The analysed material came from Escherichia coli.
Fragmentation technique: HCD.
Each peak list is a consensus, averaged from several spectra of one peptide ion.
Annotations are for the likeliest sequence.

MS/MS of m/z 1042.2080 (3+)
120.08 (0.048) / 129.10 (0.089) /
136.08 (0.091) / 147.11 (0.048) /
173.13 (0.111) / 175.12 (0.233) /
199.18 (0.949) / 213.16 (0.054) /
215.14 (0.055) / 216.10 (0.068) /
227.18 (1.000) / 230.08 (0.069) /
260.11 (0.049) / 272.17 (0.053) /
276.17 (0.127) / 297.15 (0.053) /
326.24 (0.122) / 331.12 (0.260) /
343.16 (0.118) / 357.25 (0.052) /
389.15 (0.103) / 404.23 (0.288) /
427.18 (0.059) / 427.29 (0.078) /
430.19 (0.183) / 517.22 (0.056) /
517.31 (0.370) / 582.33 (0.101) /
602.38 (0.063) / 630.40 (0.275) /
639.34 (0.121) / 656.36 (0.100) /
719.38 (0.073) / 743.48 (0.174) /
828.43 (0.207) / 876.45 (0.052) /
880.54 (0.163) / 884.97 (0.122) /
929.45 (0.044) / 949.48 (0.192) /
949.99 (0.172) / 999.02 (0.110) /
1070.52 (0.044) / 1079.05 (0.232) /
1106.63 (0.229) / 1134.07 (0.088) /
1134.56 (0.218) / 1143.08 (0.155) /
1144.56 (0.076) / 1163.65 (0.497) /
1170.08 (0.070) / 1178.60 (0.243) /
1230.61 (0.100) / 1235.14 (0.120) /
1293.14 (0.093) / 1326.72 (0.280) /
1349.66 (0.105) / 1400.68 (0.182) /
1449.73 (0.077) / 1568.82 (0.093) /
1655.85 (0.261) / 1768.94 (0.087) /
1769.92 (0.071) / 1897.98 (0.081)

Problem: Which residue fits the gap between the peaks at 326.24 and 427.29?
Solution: The two peaks differ by 101.05; this matches threonine (T), residue mass 101.05.

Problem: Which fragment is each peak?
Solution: 175.12 -> y1, 276.17 -> y2, 404.23 -> y3, 517.31 -> y4, 630.40 -> y5, 743.48 -> y6, 880.54 -> y7, 1106.63 -> y9, 1163.65 -> y10, 582.33 -> y10++, 1326.72 -> y11, 1568.82 -> y13, 1655.85 -> y14, 828.43 -> y14++, 1768.94 -> y15, 884.97 -> y15++, 1897.98 -> y16, 999.02 -> y17++, 1079.05 -> y18++, 1143.08 -> y19++, 1178.60 -> y20++, 1235.14 -> y21++, 1349.66 -> y23++, 1449.73 -> y25++, 227.18 -> b2, 326.24 -> b3, 427.29 -> b4, 656.36 -> b6, 719.38 -> y12-NH3++, 876.45 -> y15-NH3++, 1070.52 -> y18-NH3++, 1134.07 -> y19-H2O++, 1134.56 -> y19-NH3++, 1170.08 -> y20-NH3++, 639.34 -> b6-NH3, 199.18 -> a2, 213.16 -> internal IV, 216.10 -> internal TN, 230.08 -> internal ND, 260.11 -> internal C[+57.0215]V, 331.12 -> internal TND, 343.16 -> internal NDL, 389.15 -> internal C[+57.0215]VE, 430.19 -> internal VTND, 136.08 -> immonium Y, 1769.92 -> y15 M+1

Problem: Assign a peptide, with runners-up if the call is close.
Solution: {"LIVTNDLAQC[+57.0215]VEISNQYGPEHLIIQTR": "firm, 99%"}

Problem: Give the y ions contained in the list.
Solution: y1, y2, y3, y4, y5, y6, y7, y9, y10, y11, y13, y14, y15, y16, y17, y18, y19, y20, y21, y23 and y25.

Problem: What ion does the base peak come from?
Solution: mz=227.18; ion=b2; description=the first 2 residues (LI), charge 1+